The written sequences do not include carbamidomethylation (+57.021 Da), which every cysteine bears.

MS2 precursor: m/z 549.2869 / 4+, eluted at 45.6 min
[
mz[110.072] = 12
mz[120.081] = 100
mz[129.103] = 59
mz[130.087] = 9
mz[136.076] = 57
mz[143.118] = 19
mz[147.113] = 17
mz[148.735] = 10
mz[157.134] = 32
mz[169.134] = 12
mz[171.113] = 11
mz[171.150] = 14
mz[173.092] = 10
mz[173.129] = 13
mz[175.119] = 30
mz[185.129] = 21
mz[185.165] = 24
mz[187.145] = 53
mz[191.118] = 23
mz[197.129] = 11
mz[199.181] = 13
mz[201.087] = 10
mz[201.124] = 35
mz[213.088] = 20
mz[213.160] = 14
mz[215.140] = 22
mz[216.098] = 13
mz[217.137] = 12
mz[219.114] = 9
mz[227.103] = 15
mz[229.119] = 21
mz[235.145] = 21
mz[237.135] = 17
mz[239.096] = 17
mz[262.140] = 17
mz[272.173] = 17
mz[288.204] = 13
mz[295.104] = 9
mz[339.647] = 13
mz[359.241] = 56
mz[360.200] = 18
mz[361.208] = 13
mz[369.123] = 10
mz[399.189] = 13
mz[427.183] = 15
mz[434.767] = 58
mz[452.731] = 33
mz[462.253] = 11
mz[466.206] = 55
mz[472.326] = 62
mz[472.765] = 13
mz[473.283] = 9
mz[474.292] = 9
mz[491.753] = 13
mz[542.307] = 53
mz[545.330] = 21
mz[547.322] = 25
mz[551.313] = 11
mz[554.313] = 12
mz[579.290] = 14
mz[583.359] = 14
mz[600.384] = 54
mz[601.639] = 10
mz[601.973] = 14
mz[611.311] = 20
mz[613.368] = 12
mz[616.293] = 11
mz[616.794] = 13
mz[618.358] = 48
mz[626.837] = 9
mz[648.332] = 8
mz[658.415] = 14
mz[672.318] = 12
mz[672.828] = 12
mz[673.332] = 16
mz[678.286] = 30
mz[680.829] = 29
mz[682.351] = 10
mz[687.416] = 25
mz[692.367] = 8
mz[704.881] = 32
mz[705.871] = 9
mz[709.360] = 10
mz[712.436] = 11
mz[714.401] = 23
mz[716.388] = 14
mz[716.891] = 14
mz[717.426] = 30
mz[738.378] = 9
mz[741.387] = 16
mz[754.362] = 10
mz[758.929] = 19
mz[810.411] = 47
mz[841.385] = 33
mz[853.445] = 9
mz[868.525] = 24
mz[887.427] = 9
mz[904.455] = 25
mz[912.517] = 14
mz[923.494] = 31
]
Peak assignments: imm(H) (110.072), imm(F) (120.081), y1 (175.119), b2 (237.135), y2 (288.204), b6²⁺ (339.647), y3 (359.241), b4 (466.206), y4 (472.326), y5-NH3 (583.359), y5 (600.384), b12-NH3²⁺ (672.318), b6 (678.286), b12²⁺ (680.829), y6 (687.416), b13²⁺ (754.362), y13²⁺ (758.929)
Hits:
- VHDNPDPEKITNFSQIALR | confident, 99%
PTMs: none
Formula: C96H152N28O31
Monoisotopic mass: 2193.1178 Da
Mass error: +0.3 ppm
Explained intensity: 26%
Bonds covered: 10 of 18
Precursor neutral mass: 2193.118 Da
Order not shown by the fragments: V1-H2, D3-N4, P5-D6, P7-N12

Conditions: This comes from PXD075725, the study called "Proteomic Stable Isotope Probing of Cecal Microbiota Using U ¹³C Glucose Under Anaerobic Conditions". Proteins extracted from anaerobic cultures, FASP trypsin digestion (30 kDa filters), desalted; 1 µg peptides on XSelect CSH C18 nanoLC, 90 min gradient, Orbitrap Fusion DDA, HCD MS2 at 30,000 resolution, 5 m/z isolation window. Proteins were proteolysed with trypsin. MS/MS on Orbitrap Fusion Lumos, fragmentation by HCD.